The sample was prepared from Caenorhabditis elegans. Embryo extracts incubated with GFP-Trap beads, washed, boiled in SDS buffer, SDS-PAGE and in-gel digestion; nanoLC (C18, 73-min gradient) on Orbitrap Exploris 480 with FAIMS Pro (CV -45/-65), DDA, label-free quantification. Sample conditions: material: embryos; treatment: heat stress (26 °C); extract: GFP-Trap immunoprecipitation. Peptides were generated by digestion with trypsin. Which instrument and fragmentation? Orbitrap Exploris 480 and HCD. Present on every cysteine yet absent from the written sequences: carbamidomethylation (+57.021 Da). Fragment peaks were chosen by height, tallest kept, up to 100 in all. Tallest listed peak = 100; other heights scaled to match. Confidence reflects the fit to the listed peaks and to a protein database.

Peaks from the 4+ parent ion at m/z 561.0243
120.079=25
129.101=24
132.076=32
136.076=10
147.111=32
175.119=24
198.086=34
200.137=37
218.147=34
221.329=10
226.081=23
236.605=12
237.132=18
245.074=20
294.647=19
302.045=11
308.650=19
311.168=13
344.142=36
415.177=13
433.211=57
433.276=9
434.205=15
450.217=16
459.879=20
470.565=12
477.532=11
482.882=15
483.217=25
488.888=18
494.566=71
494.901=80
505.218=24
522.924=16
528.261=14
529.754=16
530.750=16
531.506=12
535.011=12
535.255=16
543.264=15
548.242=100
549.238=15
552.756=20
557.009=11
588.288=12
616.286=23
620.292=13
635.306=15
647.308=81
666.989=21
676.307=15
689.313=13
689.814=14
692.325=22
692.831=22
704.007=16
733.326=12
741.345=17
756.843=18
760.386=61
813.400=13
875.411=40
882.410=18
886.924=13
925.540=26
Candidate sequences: {"NQHVHLENLGSHDIVDGNSR": "99%"}
Modified residues: none
Formula: C92H145N33O33
Monoisotopic mass: 2240.0683 Da
Mass error: -0.1 ppm
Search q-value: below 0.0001
Taxon: Caenorhabditis elegans
Observed mass: 2240.068 Da
Fragment ions: y1 (175.119) | b2-NH3 (226.081) | b5 2+ (308.650) | y4 (433.211) | b13 3+ (494.566) | b13 3+ iso1 (494.901) | b9 2+ (543.264) | y5 (548.242) | y16 3+ (588.288) | b5 (616.286) | y12 2+ (635.306) | y6 (647.308) | y18 3+ (666.989) | y13 2+ (692.325) | y13 2+ iso1 (692.831) | b13 2+ (741.345) | y14 2+ (756.843) | y7 (760.386) | y15 2+ (813.400) | y8 (875.411)